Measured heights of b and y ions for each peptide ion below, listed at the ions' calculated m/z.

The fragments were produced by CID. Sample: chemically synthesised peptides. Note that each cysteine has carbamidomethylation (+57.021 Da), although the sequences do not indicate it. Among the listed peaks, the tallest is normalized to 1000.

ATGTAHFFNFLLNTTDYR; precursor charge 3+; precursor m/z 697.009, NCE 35
227.1082 7 (y3^2);
270.1323 2 (b6^2);
277.6321 5 (y4^2);
338.1823 385 (y2);
343.6665 2 (b7^2);
385.1774 19 (y6^2);
402.1983 6 (b5);
417.2007 3 (b8^2);
441.7194 60 (y7^2);
453.2092 114 (y3);
474.2221 16 (b9^2);
498.2614 46 (y8^2);
539.2573 104 (b6);
547.7563 220 (b10^2);
554.2569 303 (y4);
571.7957 12 (y9^2);
604.2984 947 (b11^2);
628.8171 35 (y10^2);
655.3046 272 (y5);
660.8404 1000 (b12^2);
686.3256 70 (b7);
702.3513 3 (y11^2);
717.8619 260 (b13^2);
768.3857 383 (b14^2);
769.3475 850 (y6);
775.8856 9 (y12^2);
818.9095 92 (b15^2);
833.3940 29 (b8);
844.4150 15 (y13^2);
882.4316 412 (y7);
930.4574 22 (y15^2);
947.4370 29 (b9);
957.9547 49 (b17^2);
995.5156 55 (y8);
1009.4919 6 (y17^2);
1094.5054 136 (b10);
1142.5841 9 (y9);
1207.5895 184 (b11);
1256.6270 3 (y10);
1320.6736 55 (b12);
1434.7164 3 (b13)

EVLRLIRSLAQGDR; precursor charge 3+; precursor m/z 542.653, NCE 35
174.0873 1 (y3^2);
175.1190 188 (y1);
229.1183 28 (b2);
238.1166 5 (y4^2);
290.1459 8 (y2);
306.1974 4 (b5^2);
330.1772 23 (y6^2);
342.2024 8 (b3);
347.1674 56 (y3);
373.6932 6 (y7^2);
440.7900 193 (b7^2);
451.7438 74 (y8^2);
475.2259 102 (y4);
484.3060 59 (b8^2);
498.3035 69 (b4);
508.2858 104 (y9^2);
546.2631 24 (y5);
564.8278 209 (y10^2);
576.3666 76 (b10^2);
611.3875 27 (b5);
640.3959 57 (b11^2);
642.8784 9 (y11^2);
659.3471 90 (y6);
668.9066 91 (b12^2);
699.4204 14 (y12^2);
724.4716 32 (b6);
726.4201 1000 (b13^2);
746.3792 150 (y7);
748.9547 5 (y13^2);
880.5727 4 (b7);
902.4802 1 (y8);
967.6047 1 (b8);
1015.5643 1 (y9);
1080.6888 1 (b9);
1151.7260 1 (b10);
1336.8059 1 (b12)

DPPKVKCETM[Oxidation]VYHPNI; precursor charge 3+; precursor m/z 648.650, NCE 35
213.0870 74 (b2);
240.6319 10 (y4^2);
246.1448 39 (y2);
269.1552 4 (b5^2);
310.1397 15 (b3);
322.1635 4 (y5^2);
333.2027 4 (b6^2);
343.1976 827 (y3);
413.2180 13 (b7^2);
438.2347 24 (b4);
445.2155 16 (y7^2);
477.7393 31 (b8^2);
480.2565 44 (y4);
495.7393 56 (y8^2);
537.3031 39 (b5);
560.2606 79 (y9^2);
640.2759 22 (y10^2);
651.3151 12 (b11^2);
665.3981 14 (b6);
704.3234 51 (y11^2);
732.8467 41 (b12^2);
742.3882 117 (y6);
753.8576 193 (y12^2);
801.3762 881 (b13^2);
817.9051 286 (y13^2);
825.4287 36 (b7);
849.9025 71 (b14^2);
866.4315 1000 (y14^2);
889.4236 75 (y7);
906.9240 22 (b15^2);
914.9579 7 (y15^2);
954.4713 14 (b8);
990.4713 59 (y8);
1055.5190 8 (b9);
1119.5139 13 (y9);
1202.5544 1 (b10);
1279.5446 10 (y10);
1301.6228 1 (b11);
1407.6395 2 (y11);
1464.6862 3 (b12);
1506.7080 1 (y12)

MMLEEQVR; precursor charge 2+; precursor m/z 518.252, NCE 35
175.1190 106 (y1);
263.0883 392 (b2);
266.1479 6 (y4^2);
274.1874 70 (y2);
330.6692 31 (y5^2);
376.1723 136 (b3);
387.2112 203 (y6^2);
402.2459 113 (y3);
452.7315 89 (y7^2);
505.2149 100 (b4);
531.2885 168 (y4);
634.2575 43 (b5);
660.3311 625 (y5);
762.3161 40 (b6);
773.4152 1000 (y6);
861.3845 71 (b7);
904.4557 100 (y7)

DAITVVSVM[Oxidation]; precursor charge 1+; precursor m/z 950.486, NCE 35
265.1216 10 (y2);
300.1554 22 (b3);
352.1537 57 (y3);
401.2031 35 (b4);
451.2221 364 (y4);
500.2715 208 (b5);
550.2905 83 (y5);
599.3399 781 (b6);
651.3382 184 (y6);
686.3719 653 (b7);
764.4222 51 (y7);
785.4404 1000 (b8);
835.4594 12 (y8)

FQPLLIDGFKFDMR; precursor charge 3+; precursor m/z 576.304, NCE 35
175.1190 1 (y1);
211.0968 2 (y3^2);
276.1343 126 (b2);
284.6310 4 (y4^2);
306.1594 43 (y2);
373.1870 1 (b3);
421.1864 1 (y3);
422.2127 1 (y6^2);
450.7234 5 (y7^2);
486.2711 22 (b4);
508.2369 3 (y8^2);
564.7789 18 (y9^2);
568.2548 17 (y4);
580.3292 1 (b10^2);
599.3552 4 (b5);
621.3210 9 (y10^2);
677.8630 6 (y11^2);
696.3497 4 (y5);
711.3768 42 (b12^2);
712.4392 10 (b6);
726.3894 1000 (y12^2);
776.8970 1 (b13^2);
790.4187 5 (y13^2);
827.4662 2 (b7);
843.4182 1 (y6);
884.4876 1 (b8);
900.4396 3 (y7);
1015.4666 1 (y8);
1031.5560 1 (b9);
1128.5507 1 (y9);
1159.6510 1 (b10);
1241.6348 1 (y10)

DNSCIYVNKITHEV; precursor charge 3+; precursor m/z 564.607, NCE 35
230.0771 113 (b2);
243.1214 34 (y4^2);
247.1288 46 (y2);
317.1092 40 (b3);
363.7109 35 (y6^2);
384.1878 33 (y3);
420.7323 94 (y7^2);
470.2665 233 (y8^2);
477.1398 59 (b4);
485.2354 128 (y4);
551.7982 265 (y9^2);
590.2239 32 (b5);
598.3195 86 (y5);
604.2924 88 (b10^2);
608.3402 252 (y10^2);
688.3556 392 (y11^2);
723.3457 629 (b12^2);
726.4145 31 (y6);
731.8716 1000 (y12^2);
753.2872 54 (b6);
787.8670 396 (b13^2);
788.8931 213 (y13^2);
840.4574 20 (y7);
852.3557 14 (b7);
939.5258 15 (y8);
966.3986 6 (b8);
1094.4935 6 (b9);
1102.5891 4 (y9);
1207.5776 1 (b10)

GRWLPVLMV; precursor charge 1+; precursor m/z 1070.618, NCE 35
400.2092 131 (b3);
461.2792 20 (y4);
513.2932 152 (b4);
558.3320 321 (y5);
610.3460 27 (b5);
671.4160 65 (y6);
709.4144 95 (b6);
822.4985 307 (b7);
857.4954 32 (y7);
953.5389 1000 (b8);
1013.5965 22 (y8)

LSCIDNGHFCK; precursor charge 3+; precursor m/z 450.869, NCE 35
147.1128 14 (y1);
201.1234 137 (b2);
296.1390 20 (y4^2);
307.1435 15 (y2);
324.6497 11 (y5^2);
361.1540 38 (b3);
381.6712 165 (y6^2);
439.1847 277 (y7^2);
454.2119 5 (y3);
474.2381 8 (b4);
495.7267 269 (y8^2);
522.7320 5 (b9^2);
575.7421 945 (y9^2);
589.2650 42 (b5);
591.2708 7 (y4);
619.2581 1000 (y10^2);
648.2922 7 (y5);
703.3079 4 (b6);
760.3294 2 (b7);
762.3351 18 (y6);
877.3621 27 (y7);
897.3883 1 (b8);
990.4462 7 (y8);
1044.4568 1 (b9)

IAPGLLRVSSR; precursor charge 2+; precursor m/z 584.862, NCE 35
175.1190 27 (y1);
185.1284 18 (b2);
262.1510 21 (y2);
282.1812 6 (b3);
302.6799 5 (y5^2);
339.2027 20 (b4);
349.1830 30 (y3);
359.2219 15 (y6^2);
361.2396 7 (b7^2);
444.2747 9 (y8^2);
448.2514 82 (y4);
452.2867 23 (b5);
454.2898 23 (b9^2);
492.8011 1000 (y9^2);
528.3196 149 (y10^2);
565.3708 23 (b6);
604.3525 12 (y5);
717.4366 23 (y6);
721.4719 38 (b7);
820.5403 13 (b8);
830.5207 7 (y7);
887.5421 13 (y8);
907.5724 24 (b9);
984.5949 50 (y9);
994.6044 88 (b10);
1055.6320 5 (y10)

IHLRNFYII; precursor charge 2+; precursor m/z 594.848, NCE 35
245.1860 42 (y2);
251.1503 39 (b2);
364.2343 17 (b3);
391.2270 20 (b6^2);
408.2493 6 (y3);
413.2345 1 (y6^2);
469.7766 1 (y7^2);
472.7587 402 (b7^2);
520.3354 28 (b4);
529.3007 1000 (b8^2);
538.3060 57 (y8^2);
555.3177 3 (y4);
634.3784 7 (b5);
669.3607 1 (y5);
781.4468 34 (b6);
825.4617 20 (y6);
938.5458 66 (y7);
944.5101 171 (b7);
1057.5941 32 (b8);
1075.6047 1 (y8)

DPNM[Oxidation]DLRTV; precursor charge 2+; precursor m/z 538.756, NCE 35
213.0870 83 (b2);
219.1339 200 (y2);
302.1767 2 (y5^2);
327.1299 65 (b3);
375.2350 772 (y3);
429.6924 246 (b7^2);
432.7158 807 (y7^2);
474.1653 282 (b4);
480.2162 736 (b8^2);
481.2422 1000 (y8^2);
488.3191 671 (y4);
589.1923 382 (b5);
603.3461 566 (y5);
702.2763 342 (b6);
750.3815 375 (y6);
858.3774 356 (b7);
864.4244 255 (y7);
959.4251 33 (b8);
961.4772 5 (y8)

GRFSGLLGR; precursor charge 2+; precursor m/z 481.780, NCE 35
175.1190 225 (y1);
214.1299 206 (b2);
232.1404 138 (y2);
253.1295 3 (b5^2);
258.1686 19 (y5^2);
309.6715 9 (b6^2);
345.2245 235 (y3);
361.1983 47 (b3);
366.2136 31 (b7^2);
375.2189 25 (y7^2);
394.7243 8 (b8^2);
448.2303 54 (b4);
453.2694 269 (y8^2);
458.3085 147 (y4);
505.2518 66 (b5);
515.3300 457 (y5);
602.3621 762 (y6);
618.3358 444 (b6);
731.4199 545 (b7);
749.4304 1000 (y7);
788.4413 402 (b8);
905.5316 1 (y8)

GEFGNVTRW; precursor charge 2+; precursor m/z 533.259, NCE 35
187.0713 69 (b2);
205.0972 288 (y1);
281.1608 1 (y4^2);
334.1397 61 (b3);
338.1823 11 (y5^2);
361.1983 224 (y2);
391.1612 57 (b4);
431.2143 140 (b8^2);
440.2272 1000 (y7^2);
462.2459 626 (y3);
505.2041 67 (b5);
561.3143 220 (y4);
604.2725 166 (b6);
675.3573 174 (y5);
705.3203 46 (b7);
732.3787 318 (y6);
861.4213 759 (b8);
879.4471 192 (y7)